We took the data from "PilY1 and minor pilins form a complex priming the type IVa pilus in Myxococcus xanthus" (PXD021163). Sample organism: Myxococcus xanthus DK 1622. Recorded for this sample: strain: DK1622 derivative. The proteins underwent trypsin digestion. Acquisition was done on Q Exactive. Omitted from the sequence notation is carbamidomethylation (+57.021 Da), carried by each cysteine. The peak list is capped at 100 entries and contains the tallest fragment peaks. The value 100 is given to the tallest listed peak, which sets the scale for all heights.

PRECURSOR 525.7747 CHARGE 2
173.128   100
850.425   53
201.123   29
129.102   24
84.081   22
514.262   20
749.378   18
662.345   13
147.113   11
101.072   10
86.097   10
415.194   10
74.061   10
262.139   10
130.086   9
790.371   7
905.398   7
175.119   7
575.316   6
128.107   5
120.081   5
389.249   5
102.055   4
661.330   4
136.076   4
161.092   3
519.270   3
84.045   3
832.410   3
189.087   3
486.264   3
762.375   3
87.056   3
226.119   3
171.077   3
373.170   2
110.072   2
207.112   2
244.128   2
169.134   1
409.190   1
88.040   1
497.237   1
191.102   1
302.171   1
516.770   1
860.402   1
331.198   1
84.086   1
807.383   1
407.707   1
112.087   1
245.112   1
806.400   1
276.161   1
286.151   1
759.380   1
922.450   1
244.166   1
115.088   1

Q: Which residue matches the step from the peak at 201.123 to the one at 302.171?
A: The distance between the peaks is 101.048, which fits the residue mass of threonine (T), 101.048.

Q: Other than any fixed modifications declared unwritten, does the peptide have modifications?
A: No modification to report.

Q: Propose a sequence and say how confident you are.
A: TVTSSGELTR
How sure: 99%
Other contenders: -

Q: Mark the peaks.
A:
m/z 74.061: a1
m/z 84.045: imm E-H2O
m/z 86.097: imm L/I
m/z 102.055: imm E
m/z 112.087: imm R-NH3
m/z 161.092: int(TS-CO)
m/z 171.077: int(TS-H2O)
m/z 173.128: a2
m/z 175.119: y1
m/z 189.087: int(TS)
m/z 201.123: b2
m/z 302.171: b3
m/z 389.249: y3
m/z 516.770: p-H2O++
m/z 575.316: y5
m/z 662.345: y6
m/z 749.378: y7
m/z 832.410: y8-H2O
m/z 850.425: y8
Likely also present: IREDFEDK, 2+, precursor 526.26. Ions: y1 147.113, y2 262.139, b4 514.262, b5 661.330, b6 790.371, b7 905.398